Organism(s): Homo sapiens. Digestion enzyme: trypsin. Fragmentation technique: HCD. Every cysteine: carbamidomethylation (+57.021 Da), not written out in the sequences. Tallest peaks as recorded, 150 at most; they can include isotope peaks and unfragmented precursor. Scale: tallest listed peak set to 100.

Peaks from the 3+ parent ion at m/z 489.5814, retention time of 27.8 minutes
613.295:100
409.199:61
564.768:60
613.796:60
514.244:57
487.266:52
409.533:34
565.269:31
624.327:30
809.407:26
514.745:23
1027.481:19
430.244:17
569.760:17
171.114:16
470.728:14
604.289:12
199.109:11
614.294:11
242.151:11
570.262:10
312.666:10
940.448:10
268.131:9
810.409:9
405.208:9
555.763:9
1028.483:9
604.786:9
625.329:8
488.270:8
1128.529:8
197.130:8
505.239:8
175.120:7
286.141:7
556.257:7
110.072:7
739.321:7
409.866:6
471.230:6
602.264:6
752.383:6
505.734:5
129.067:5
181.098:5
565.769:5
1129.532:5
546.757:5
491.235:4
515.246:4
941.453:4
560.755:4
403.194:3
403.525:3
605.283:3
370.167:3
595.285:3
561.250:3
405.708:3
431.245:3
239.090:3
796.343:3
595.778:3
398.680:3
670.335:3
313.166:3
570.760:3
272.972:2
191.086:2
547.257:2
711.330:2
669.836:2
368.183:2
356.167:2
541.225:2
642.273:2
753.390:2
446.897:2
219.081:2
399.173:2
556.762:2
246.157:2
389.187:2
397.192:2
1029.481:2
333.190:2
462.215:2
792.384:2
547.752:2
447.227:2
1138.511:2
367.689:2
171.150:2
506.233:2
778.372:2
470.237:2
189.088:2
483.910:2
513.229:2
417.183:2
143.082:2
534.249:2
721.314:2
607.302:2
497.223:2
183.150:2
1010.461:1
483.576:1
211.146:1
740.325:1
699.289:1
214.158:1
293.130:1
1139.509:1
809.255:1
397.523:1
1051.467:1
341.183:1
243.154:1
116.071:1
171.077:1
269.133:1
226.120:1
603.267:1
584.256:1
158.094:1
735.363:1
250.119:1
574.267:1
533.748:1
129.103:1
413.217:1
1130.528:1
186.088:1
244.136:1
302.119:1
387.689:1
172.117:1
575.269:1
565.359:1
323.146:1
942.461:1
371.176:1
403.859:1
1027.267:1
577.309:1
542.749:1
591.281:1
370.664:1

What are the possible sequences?
GALPTSMGQHGPSAR
Estimated confidence: very strong

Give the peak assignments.
imm H 110.072
b2 129.067
y1-17 158.094
int(TS-18) 171.077
int(PT-28) 171.114
int(PT-28) isotope 172.117
y1 175.120
int(PT-18) 181.098
int(LP-28) 183.150
int(GQ) 186.088
int(TS) 189.088
int(SM-28) 191.086
int(PT) 199.109
int(LP) 211.146
a3 214.158
int(SM) 219.081
b3 242.151
b3 isotope 243.154
y5^2 244.136
y2 246.157
int(PTS-18) 268.131
int(PTS-18) isotope 269.133
int(PTS) 286.141
y6^2 312.666
y6^2 isotope 313.166
int(GQH) 323.146
y3 333.190
y7-18^2 367.689
y7-17^2 368.183
y8^2 405.208
y8^2 isotope 405.708
y12^3 409.199
y12^3 isotope 409.533
y12^3 2nd isotope 409.866
y4-17 413.217
int(PTSM) 417.183
y4 430.244
y4 isotope 431.245
y13^3 446.897
y13^3 isotope 447.227
y9-17^2 462.215
y5-17 470.237
y9^2 470.728
y9^2 isotope 471.230
precursor-18^3 483.576
precursor-18^3 isotope 483.910
y5 487.266
y5 isotope 488.270
y10-18^2 505.239
y10-17^2 505.734
y10-17^2 isotope 506.233
y10^2 514.244
y10^2 isotope 514.745
y10^2 2nd isotope 515.246
y11-18^2 555.763
y11-17^2 556.257
y11-17^2 isotope 556.762
y11^2 564.768
y11^2 isotope 565.269
y11^2 2nd isotope 565.769
int(PTSMGQ) 602.264
int(PTSMGQ) isotope 603.267
y12-18^2 604.289
y12-18^2 isotope 604.786
y12-18^2 2nd isotope 605.283
y6-17 607.302
y12^2 613.295
y12^2 isotope 613.796
y12^2 2nd isotope 614.294
y6 624.327
y6 isotope 625.329
y13^2 669.836
y13^2 isotope 670.335
y7-17 735.363
y7 752.383
y7 isotope 753.390
y8-17 792.384
y8 809.407
y8 isotope 810.409
y9 940.448
y9 isotope 941.453
y9 2nd isotope 942.461
y10-17 1010.461
y10 1027.481
y10 isotope 1028.483
y10 2nd isotope 1029.481
y11 1128.529
y11 isotope 1129.532
y11 2nd isotope 1130.528